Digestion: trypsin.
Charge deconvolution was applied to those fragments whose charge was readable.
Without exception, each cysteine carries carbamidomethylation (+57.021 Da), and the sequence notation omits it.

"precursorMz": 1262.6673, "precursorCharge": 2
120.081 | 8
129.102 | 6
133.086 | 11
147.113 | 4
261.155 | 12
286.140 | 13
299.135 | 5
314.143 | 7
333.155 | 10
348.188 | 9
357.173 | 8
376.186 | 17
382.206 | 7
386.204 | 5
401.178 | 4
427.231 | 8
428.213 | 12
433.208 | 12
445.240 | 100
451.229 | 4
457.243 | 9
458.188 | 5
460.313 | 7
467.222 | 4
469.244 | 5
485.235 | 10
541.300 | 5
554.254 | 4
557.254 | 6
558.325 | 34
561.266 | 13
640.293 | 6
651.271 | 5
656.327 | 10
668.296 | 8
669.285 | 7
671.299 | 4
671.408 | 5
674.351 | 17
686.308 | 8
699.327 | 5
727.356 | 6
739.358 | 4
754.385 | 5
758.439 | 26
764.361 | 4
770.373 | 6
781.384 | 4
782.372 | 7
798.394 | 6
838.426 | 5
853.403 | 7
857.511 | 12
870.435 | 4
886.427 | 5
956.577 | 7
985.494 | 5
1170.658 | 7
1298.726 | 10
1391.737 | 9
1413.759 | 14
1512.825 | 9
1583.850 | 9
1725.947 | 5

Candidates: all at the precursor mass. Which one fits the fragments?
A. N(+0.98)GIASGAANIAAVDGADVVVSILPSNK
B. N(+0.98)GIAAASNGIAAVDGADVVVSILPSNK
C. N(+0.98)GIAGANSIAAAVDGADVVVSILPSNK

Candidate C. Ion types: b and y; matched: 17 for A, 18 for B and 20 for C.

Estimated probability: 90%
Explained peaks: y1-H2O = 129.102; y1 = 147.113; y2 = 261.155; b3 = 286.140; internal PSN = 299.135; internal AGAN = 314.143; y3 = 348.188; b4 = 357.173; internal ANSI = 386.204; y4-H2O = 427.231; y4-NH3 = 428.213; y4 = 445.240; a6 = 457.243; b6-H2O = 467.222; b6 = 485.235; y5-NH3 = 541.300; y5 = 558.325; b8-H2O = 668.296; b8-NH3 = 669.285; y6 = 671.408; b8 = 686.308; y7 = 758.439; b9-H2O = 781.384; b9-NH3 = 782.372; b10-NH3 = 853.403; y8 = 857.511; b10 = 870.435; y9 = 956.577; y11 = 1170.658; y13 = 1298.726; y14 = 1413.759; y15 = 1512.825; y16 = 1583.850; y18 = 1725.947